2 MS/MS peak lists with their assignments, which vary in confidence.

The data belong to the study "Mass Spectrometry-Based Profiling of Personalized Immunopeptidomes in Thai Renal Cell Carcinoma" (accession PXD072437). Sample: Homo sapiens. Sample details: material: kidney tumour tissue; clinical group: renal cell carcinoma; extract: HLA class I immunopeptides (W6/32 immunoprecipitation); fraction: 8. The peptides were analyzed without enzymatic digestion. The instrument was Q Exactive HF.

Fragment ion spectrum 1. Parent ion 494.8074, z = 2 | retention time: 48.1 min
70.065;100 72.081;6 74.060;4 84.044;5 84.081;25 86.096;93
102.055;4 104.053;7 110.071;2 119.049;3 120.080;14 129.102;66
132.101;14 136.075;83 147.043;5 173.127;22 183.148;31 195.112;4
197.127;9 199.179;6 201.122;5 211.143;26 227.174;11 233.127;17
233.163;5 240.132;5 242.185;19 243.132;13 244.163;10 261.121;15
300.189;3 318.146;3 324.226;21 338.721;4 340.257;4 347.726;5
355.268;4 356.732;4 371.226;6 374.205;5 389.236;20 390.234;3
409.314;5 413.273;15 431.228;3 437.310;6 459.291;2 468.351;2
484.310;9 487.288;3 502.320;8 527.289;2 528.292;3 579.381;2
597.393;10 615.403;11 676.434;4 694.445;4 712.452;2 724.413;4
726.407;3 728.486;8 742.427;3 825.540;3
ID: YPLLLKEI (confidence 0.35); alternatively YPLLLKEL (confidence 0.30); alternatively YPLILKEL (confidence 0.30)
Leucine and isoleucine cannot be told apart here.
Fragment annotation (best match): y1 (132.101), y3 (389.236), y4 (502.320), y5 (615.403), y6 (728.486), y7 (825.540), y7^2 (413.273), b2 (261.121), b3 (374.205), b4 (487.288), y2-H2O (243.132), y3-H2O (371.226), y4-H2O (484.310), y5-H2O (597.393), a2 (233.127), a4 (459.291), int. PL-CO (183.148), int. LL-CO (199.179), int. PL (211.143), int. LL (227.174), int. LK (242.185), int. PLL (324.226), int. LLL (340.257), int. LLK (355.268), int. PLLL (437.310), int. LLLK (468.351), int. PLLLKE (694.445), imm(P) (70.065), imm(E-H2O) (84.044), imm(K-NH3) (84.081), imm(L/I) (86.096), imm(E) (102.055), imm(Y) (136.075)

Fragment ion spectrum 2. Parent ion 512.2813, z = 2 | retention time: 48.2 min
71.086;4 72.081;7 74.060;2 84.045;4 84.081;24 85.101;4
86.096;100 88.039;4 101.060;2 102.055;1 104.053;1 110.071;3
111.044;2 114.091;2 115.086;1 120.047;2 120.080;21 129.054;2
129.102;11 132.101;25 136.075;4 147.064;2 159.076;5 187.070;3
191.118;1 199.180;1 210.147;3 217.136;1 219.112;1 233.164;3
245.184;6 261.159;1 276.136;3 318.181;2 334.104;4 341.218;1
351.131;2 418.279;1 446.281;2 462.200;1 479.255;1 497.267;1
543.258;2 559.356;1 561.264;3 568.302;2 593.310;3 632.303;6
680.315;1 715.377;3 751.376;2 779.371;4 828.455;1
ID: DAM(+15.99)KVAFLI (confidence 0.90); alternatively LFGKM(+15.99)ADIL (confidence 0.05)
The fragments do not clearly separate these candidates.
Modified residues: oxidation on M3
Order taken from the database: D1-A2
Fragment annotation (best match): y1 (132.101), y2 (245.184), b2 (187.070), b3 (334.104), b4 (462.200), b5 (561.264), b6 (632.303), b7 (779.371), y1-H2O (114.091), b5-CH4SO (497.267), b5-H2O (543.258), b6-CH4SO (568.302), b7-CH4SO (715.377), b8-CH4SO (828.455), a1 (88.039), a2 (159.076), a7 (751.376), int. AF-CO (191.118), int. AF (219.112), int. FL-CO (233.164), int. FL (261.159), int. M(+15.99)K (276.136), int. VAF (318.181), imm(V) (72.081), imm(K-NH3) (84.081), imm(L/I) (86.096), imm(M) (104.053), imm(F) (120.080)